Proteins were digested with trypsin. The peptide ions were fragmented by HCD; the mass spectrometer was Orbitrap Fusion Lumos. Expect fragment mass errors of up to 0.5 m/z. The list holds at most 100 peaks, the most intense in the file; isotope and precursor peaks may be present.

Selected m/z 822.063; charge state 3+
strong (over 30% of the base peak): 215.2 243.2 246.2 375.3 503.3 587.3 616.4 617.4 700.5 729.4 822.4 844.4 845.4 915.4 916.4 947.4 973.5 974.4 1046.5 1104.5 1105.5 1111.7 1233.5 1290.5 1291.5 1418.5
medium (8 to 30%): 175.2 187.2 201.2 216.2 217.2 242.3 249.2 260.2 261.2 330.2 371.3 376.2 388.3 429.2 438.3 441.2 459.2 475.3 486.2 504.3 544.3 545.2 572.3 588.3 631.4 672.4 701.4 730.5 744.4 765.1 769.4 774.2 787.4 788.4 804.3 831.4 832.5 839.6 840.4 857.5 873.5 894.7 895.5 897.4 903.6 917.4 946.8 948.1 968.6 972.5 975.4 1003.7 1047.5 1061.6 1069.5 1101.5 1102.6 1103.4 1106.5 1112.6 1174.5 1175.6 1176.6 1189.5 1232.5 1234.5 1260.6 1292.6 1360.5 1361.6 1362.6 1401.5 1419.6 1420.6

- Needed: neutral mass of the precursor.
  The neutral mass is 2463.167 Da, from (m/z − 1.00728) × 3.

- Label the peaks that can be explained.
  175.2 (y1), 246.2 (y2), 375.3 (y3), 503.3 (y4), 729.4 (y6), 844.4 (y7), 973.5 (y8), 1104.5 (y9), 1233.5 (y10), 1290.5 (y11), 1418.5 (y12), 839.6 (y14(2+)), 242.3 (b2), 371.3 (b3), 587.3 (b5), 700.5 (b6), 787.4 (b7), 915.4 (b8), 1046.5 (b9), 1174.5 (b10), 1360.5 (b12), 486.2 (y4-17), 769.4 (b7-18), 897.4 (b8-18), 616.4 (y5 or b11(2+)), 504.3 (y4 M+1), 701.4 (b6 M+1), 730.5 (y6 M+1), 845.4 (y7 M+1), 916.4 (b8 M+1), 974.4 (y8 M+1), 1105.5 (y9 M+1), 1175.6 (b10 M+1), 1234.5 (y10 M+1), 1291.5 (y11 M+1), 1361.6 (b12 M+1), 1419.6 (y12 M+1)

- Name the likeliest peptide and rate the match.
  KLETDISQMQGEMEDILQEAR (high, 99%)

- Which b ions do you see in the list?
  b2, b3, b5, b6, b7, b8, b9, b10 and b12.

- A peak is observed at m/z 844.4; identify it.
  m/z 844.4: y7, the last 7 residues (DILQEAR), charge 1+.

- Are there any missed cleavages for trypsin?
  1 in total, after K1.